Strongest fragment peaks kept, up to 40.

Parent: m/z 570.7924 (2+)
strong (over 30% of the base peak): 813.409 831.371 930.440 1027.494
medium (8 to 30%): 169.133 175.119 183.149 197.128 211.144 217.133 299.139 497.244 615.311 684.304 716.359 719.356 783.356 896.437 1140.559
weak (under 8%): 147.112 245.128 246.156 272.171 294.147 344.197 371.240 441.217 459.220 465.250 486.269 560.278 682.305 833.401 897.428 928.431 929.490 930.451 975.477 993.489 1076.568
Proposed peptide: IPVFDAGHER, 0.99
PTMs: none
Molecular formula: C51H77N15O15
Monoisotopic mass: 1139.5724 Da
Precursor error: -1.8 ppm
Matched intensity: 54%
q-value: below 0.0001
Protein: DNA methyltransferase 1-associated protein 1 (DMAP1, Q9NPF5)
Residues: 215-224
Species: Homo sapiens
Neutral mass: 1139.570 Da
Order not fixed by the main ion series: D5-G7, H8-E9
Peak identities: int(PV-CO) = 169.133 | y1 = 175.119 | a2 = 183.149 | int(PV) = 197.128 | b2 = 211.144 | int(PVF) = 344.197 | y3 = 441.217 | int(PVFD) = 459.220 | y6 = 684.304 | y7 = 831.371 | y8 = 930.440 | y9 = 1027.494

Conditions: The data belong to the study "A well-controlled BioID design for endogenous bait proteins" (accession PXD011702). organism=Homo sapiens. Sample conditions: strain: HCT116; material: cells; treatment: doxorubicin and biotin; dose: doxorubicin 1 µM; biotin 50 µM; time: 24 h; medium: McCoy's 5A with dialyzed FBS; extract: streptavidin enrichment of biotinylated proteins. Peptides were generated by digestion with trypsin. Instrument = Q Exactive. These are deconvoluted peaks, so an ion of higher charge, the precursor included, can appear at its 1+ m/z.